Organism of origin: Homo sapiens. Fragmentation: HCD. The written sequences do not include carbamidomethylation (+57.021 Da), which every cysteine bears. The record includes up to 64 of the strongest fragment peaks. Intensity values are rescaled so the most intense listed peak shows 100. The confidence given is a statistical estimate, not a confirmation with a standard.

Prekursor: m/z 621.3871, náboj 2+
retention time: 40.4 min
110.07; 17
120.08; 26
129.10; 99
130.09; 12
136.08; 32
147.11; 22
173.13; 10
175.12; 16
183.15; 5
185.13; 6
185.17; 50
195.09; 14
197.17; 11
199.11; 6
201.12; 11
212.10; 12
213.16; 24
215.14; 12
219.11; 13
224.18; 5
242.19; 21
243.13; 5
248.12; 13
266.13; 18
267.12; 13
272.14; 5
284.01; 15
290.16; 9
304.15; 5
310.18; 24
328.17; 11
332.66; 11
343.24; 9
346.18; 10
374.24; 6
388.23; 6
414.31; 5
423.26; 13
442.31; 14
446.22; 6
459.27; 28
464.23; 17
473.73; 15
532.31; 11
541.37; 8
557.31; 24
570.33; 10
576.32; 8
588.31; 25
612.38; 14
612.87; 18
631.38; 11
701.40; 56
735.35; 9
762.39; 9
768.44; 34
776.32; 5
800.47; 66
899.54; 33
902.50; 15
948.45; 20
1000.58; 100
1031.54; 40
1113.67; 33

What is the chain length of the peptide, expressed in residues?
Length: 11 residues.

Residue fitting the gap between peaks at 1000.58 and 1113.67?
Peak-to-peak difference 113.09; matches leucine or isoleucine (L/I), residue mass 113.08.

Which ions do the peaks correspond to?
  175.12 y1 +R
  388.23 y3 +VN
  459.27 y4 +A
  588.31 y5 +E
  701.40 y6 +L
  800.47 y7 +V
  899.54 y8 +V
  1000.58 y9 +T
  1113.67 y10 +L
  242.19 b2 +KL
  343.24 b3 +T
  442.31 b4 +V
  541.37 b5 +V
  272.14 y2-17
  224.18 b2-18
  414.31 a4
  612.38 prec-18^2
  612.87 prec-17^2

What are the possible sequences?
  KLTVVLEAVNR	99%

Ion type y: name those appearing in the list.
y1, y3, y4, y5, y6, y7, y8, y9 and y10.